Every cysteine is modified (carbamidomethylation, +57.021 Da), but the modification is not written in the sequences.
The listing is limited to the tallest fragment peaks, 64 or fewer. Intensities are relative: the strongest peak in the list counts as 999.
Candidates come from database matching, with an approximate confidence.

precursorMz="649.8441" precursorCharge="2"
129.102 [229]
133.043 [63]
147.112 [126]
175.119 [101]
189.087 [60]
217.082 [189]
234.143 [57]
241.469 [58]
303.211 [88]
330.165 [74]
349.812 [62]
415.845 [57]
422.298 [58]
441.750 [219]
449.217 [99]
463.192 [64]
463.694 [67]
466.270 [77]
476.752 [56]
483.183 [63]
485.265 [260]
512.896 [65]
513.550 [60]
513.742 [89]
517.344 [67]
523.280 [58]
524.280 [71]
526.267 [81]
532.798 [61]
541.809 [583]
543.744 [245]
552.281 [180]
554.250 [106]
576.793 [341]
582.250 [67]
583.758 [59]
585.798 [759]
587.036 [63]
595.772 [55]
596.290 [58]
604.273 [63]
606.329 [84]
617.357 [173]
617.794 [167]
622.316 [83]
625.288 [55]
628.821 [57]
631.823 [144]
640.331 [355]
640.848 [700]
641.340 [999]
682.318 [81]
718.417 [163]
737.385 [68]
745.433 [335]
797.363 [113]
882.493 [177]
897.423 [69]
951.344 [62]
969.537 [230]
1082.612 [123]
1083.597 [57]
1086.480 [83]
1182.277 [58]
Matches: {"SELSHQNSLRK": "99%"}
Error: -0.2 ppm
Matched intensity: 53%
Bonds covered: 8 of 10
Order not fixed by the main ion series: N7-L9
Identified fragments:
129.102	y1-H2O
147.112	y1
189.087	a2
217.082	b2
303.211	y2
330.165	b3
441.750	y7^2+
476.752	y8-NH3^2+
485.265	y8^2+
532.798	y9-H2O^2+
541.809	y9^2+
554.250	b5
576.793	b10^2+
606.329	y10^2+
640.848	p-H2O^2+
641.340	p-NH3^2+
682.318	b6
745.433	y6
882.493	y7
969.537	y8
1082.612	y9

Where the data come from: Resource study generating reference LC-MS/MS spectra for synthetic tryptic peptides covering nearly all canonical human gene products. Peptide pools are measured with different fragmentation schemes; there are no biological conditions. Sample details: run type: standard. The fragmentation method was HCD. Sample: chemically synthesised peptides.